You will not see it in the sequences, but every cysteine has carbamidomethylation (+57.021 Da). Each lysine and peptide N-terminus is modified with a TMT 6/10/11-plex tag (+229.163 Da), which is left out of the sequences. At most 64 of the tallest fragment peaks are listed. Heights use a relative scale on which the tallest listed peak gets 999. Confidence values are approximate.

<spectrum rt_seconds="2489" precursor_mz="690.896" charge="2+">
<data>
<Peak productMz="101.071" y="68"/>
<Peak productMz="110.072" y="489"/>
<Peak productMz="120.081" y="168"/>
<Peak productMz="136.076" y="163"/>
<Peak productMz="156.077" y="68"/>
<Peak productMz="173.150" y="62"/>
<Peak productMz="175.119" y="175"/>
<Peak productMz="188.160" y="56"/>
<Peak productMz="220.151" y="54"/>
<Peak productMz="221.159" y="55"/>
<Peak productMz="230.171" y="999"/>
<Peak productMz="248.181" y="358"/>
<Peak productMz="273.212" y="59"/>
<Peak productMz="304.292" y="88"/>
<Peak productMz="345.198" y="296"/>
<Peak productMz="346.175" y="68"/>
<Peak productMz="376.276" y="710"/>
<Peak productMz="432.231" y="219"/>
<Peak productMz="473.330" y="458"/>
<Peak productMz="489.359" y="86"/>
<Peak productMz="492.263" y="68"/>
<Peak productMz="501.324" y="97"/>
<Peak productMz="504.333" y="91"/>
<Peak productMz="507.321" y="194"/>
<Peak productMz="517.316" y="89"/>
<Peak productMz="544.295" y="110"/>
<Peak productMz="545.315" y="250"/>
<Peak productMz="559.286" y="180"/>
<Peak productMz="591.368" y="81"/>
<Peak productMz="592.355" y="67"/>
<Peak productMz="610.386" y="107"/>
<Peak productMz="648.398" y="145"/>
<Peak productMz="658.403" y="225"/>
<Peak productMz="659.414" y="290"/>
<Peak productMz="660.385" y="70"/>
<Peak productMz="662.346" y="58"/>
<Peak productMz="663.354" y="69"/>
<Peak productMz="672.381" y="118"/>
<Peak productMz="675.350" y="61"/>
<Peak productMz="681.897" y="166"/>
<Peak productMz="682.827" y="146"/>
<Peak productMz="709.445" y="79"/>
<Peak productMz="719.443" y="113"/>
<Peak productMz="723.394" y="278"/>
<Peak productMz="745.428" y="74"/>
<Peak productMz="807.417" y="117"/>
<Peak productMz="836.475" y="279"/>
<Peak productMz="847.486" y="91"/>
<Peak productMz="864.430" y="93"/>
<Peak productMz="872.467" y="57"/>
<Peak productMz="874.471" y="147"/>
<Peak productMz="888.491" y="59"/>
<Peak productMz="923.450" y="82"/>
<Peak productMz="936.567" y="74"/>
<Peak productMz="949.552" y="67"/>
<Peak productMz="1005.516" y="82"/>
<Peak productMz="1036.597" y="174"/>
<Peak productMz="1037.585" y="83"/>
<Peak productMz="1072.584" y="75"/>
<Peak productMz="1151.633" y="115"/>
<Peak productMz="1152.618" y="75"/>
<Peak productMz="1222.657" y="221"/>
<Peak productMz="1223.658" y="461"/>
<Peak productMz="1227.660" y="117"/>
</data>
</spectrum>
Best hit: DSILSEMK (0.99)
Chemical formula: C54[13C]8H107N11[15N]2O19S
Bonds covered: 7 of 7
Precursor neutral mass: 1379.777 Da
Order not shown by the fragments: none
Ion assignments:
- 230.171: cleaved tag
- 376.276: y1
- 345.198: b1
- 836.475: y5
- 723.394: y4
- 545.315: b3
- 658.403: b4
- 432.231: b2
- 507.321: y2
- 1036.597: y7
- 681.897: precursor-H2O^2
- 874.471: b6
- 517.316: a3
- 1005.516: b7
- 745.428: b5
- 949.552: y6

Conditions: The origin of the sample is Rattus norvegicus. Sample conditions: material: adenohypophysis; multiplexed conditions: negative control and GnRH (gonadorelin) treated. Digestion enzyme: trypsin. Spectra were recorded on Q Exactive HF using HCD fragmentation.